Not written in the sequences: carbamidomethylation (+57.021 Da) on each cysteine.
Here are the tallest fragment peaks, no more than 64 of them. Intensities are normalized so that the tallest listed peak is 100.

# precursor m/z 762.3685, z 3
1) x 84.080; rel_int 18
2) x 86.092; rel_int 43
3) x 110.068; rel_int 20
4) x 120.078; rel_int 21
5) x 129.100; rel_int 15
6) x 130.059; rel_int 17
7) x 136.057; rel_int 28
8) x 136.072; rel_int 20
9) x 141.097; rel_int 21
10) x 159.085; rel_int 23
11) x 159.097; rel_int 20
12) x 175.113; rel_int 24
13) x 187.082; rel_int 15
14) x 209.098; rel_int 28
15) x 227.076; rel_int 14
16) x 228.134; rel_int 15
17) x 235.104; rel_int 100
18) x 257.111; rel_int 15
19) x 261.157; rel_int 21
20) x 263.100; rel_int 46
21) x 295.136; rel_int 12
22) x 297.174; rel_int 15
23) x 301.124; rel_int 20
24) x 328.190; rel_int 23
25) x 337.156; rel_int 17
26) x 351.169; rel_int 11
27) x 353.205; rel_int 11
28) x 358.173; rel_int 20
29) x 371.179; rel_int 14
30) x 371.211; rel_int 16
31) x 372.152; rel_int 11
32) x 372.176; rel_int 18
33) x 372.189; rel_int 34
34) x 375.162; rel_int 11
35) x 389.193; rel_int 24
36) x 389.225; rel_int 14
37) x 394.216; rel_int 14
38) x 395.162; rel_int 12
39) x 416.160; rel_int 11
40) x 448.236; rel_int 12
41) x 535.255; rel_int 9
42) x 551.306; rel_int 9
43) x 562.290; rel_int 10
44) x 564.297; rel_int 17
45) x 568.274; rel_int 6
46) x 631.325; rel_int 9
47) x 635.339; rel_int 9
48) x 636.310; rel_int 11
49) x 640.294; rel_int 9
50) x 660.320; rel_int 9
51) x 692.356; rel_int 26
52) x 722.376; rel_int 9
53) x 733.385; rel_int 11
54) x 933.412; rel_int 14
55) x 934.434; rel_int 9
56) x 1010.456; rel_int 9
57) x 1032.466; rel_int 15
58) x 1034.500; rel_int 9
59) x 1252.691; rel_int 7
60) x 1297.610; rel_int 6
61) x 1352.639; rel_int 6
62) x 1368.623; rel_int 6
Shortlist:
* DFLWGGAVAAHQVEGGWDQGGK (highly likely)
Formula: C103H145N29O31
Mass error: +7.7 ppm
Cleavages seen: 6 of 21
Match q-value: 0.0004
Measured neutral mass: 2284.084 Da
Peak assignments: 261.157 = y3, 933.412 = y9, 1032.466 = y10, 1297.610 = y12, 1368.623 = y13, 263.100 = b2, 372.189 = y4-17, 337.156 = y6-17^2, 640.294 = y12-18^2, 358.173 = b3-18, 235.104 = a2, 228.134 = GAV internal, 416.160 = GGWD internal, 84.080 = imm K-17

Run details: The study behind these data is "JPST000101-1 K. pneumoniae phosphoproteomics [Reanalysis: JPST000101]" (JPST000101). Organism: Klebsiella pneumoniae. Sample details: extract: phosphopeptide enrichment. The digestion used trypsin. Mass spectrometer: TripleTOF 5600.